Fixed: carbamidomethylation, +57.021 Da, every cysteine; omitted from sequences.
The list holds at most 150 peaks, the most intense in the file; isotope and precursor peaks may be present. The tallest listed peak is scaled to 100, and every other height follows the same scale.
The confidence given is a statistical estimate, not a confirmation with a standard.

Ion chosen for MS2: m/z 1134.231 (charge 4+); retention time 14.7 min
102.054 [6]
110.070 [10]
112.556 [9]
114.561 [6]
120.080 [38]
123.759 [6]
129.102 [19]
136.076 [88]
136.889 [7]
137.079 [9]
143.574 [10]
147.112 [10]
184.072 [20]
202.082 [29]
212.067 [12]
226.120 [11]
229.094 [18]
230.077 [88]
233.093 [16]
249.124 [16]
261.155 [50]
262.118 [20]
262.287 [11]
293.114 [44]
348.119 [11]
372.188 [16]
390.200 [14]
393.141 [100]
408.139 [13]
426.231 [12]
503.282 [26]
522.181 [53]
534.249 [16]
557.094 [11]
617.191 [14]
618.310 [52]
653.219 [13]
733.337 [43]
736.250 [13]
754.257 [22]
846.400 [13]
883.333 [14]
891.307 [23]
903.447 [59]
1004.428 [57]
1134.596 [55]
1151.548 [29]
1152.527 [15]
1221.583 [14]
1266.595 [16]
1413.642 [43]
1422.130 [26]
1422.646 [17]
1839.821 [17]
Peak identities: 147.112 (y1) | 261.155 (y2) | 390.200 (y3) | 503.282 (y4) | 618.310 (y5) | 733.337 (y6) | 903.447 (y8) | 1151.548 (y10) | 1266.595 (y11) | 1413.642 (y12) | 230.077 (b2) | 393.141 (b3) | 522.181 (b4) | 653.219 (b5) | 754.257 (b6) | 129.102 (y1-H2O) | 372.188 (y3-H2O) | 212.067 (b2-H2O) | 736.250 (b6-H2O) | 883.333 (b7-H2O) | 202.082 (a2) | 229.094 (int(NN)) | 233.093 (int(MT)) | 249.124 (int(TF)) | 262.118 (int(FN)) | 293.114 (int(YE)) | 408.139 (int(DYE)) | 426.231 (int(PTVQ)) | 102.054 (imm E) | 110.070 (imm H) | 120.080 (imm F) | 136.076 (imm Y) | 137.079 (imm Y isotope)
Leading candidate: NDYEMTFNNETSVM[Oxidation]PCEDDHHLPTVQFDFTGIDDLENK
Confidence: fairly confident
Modified residues: oxidation on M14 | Chemical formula: C193H281N49O72S3 | Calculated mass: 4532.8995 Da | Explained intensity: 73% | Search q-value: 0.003 | Precursor neutral mass: 4532.895 Da | Order not fixed by the main ion series: N1-D2, F7-Q26, F29-T30, G31-I32

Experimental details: Sample conditions: material: cells. Digestion: trypsin. The experiment used Orbitrap Fusion Lumos as its mass spectrometer.